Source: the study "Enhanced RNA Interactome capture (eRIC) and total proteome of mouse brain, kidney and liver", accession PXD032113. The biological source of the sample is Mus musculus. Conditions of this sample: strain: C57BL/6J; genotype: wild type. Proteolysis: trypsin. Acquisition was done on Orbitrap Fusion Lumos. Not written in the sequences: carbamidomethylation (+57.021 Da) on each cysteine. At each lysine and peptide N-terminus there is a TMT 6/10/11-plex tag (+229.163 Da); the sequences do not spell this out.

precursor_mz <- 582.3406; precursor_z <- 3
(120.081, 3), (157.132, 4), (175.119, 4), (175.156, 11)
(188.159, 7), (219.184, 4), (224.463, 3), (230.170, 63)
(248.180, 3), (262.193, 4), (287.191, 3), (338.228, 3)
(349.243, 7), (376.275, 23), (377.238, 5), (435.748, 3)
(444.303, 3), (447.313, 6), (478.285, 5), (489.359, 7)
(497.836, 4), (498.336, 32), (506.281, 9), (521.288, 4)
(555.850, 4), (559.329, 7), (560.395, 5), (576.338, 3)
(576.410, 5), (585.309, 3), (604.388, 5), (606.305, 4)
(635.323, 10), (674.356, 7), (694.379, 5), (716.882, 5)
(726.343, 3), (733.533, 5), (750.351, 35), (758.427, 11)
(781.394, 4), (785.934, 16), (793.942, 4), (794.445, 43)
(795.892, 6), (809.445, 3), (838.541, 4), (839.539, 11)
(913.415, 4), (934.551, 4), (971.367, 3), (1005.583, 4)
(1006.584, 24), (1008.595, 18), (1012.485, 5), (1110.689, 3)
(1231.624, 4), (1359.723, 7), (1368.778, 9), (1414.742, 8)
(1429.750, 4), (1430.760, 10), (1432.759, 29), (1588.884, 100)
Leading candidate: FEEDYVKK
Estimated probability: 99%
Alternative assignments: none
Modified residues: only the fixed ones | Elemental formula: C73[13C]12H132N13[15N]3O22 | Monoisotopic mass: 1744.0016 Da | Matched intensity: 34% | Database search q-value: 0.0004 | From protein: Sulfotransferase 1 family member D1 (Sult1d1, Q3UZZ6) | Protein positions: 276-283 | Precursor neutral mass: 1744.000 Da
Matched peaks:
ion	m/z
imm. F	120.081
cleaved tag	230.170
a1	349.243
y1	376.275
b1	377.238
a2	478.285
y4²⁺	498.336
b2	506.281
y5²⁺	555.850
precursor-H2O³⁺	576.338
b3	635.323
y2	733.533
b4	750.351
b5	913.415
b6	1012.485
y5	1110.689
y7	1368.778